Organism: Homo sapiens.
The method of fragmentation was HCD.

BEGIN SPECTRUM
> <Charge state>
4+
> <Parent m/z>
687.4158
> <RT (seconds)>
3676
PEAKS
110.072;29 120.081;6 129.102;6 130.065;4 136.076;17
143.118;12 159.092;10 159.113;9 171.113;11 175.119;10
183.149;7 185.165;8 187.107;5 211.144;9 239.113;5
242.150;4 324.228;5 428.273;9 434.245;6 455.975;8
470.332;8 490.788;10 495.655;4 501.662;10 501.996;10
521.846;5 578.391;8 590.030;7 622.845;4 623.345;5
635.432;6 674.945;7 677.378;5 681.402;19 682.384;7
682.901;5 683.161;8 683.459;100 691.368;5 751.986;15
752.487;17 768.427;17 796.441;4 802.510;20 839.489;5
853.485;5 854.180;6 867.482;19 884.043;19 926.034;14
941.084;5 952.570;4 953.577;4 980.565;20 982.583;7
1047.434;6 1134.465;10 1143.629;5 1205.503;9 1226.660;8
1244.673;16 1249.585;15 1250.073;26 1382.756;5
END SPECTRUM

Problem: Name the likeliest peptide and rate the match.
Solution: SVARPGLWLYTHPLIKLLFLPRR (confidence 0.99)

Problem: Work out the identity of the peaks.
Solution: 683.459 -> y11²⁺, 110.072 -> immonium H, 980.565 -> b9, 802.510 -> y13²⁺, 867.482 -> b8, 681.402 -> b7, 884.043 -> y14²⁺, 136.076 -> immonium Y, 752.487 -> y12²⁺ M+1, 1244.673 -> b11, 751.986 -> y12²⁺, 143.118 -> VA-CO internal, 171.113 -> VA internal, 501.996 -> y12³⁺ M+1, 490.788 -> b9²⁺, 159.092 -> immonium W, 501.662 -> y12³⁺, 175.119 -> y1, 211.144 -> PL internal, 159.113 -> a2, 428.273 -> y3, 455.975 -> y11³⁺, 1226.660 -> b11-H2O, 683.161 -> precursor-NH3⁴⁺, 578.391 -> y9²⁺, 674.945 -> y11-NH3²⁺, 183.149 -> PL-CO internal, 120.081 -> immonium F, 434.245 -> b8²⁺, 854.180 -> y21³⁺, 521.846 -> y8²⁺, 324.228 -> PLI internal, 839.489 -> a8, 1143.629 -> b10, 239.113 -> TH internal, 691.368 -> b12²⁺, 187.107 -> b2, 623.345 -> b11²⁺ M+1, 953.577 -> a9 M+1, 796.441 -> b14²⁺, 952.570 -> a9, 622.845 -> b11²⁺

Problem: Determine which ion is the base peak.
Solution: The ion at m/z 683.459 is y11²⁺, corresponding to the last 11 residues (PLIKLLFLPRR), charge 2+.

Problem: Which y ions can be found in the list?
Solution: y1, y3, y8, y9, y11, y12, y13, y14 and y21.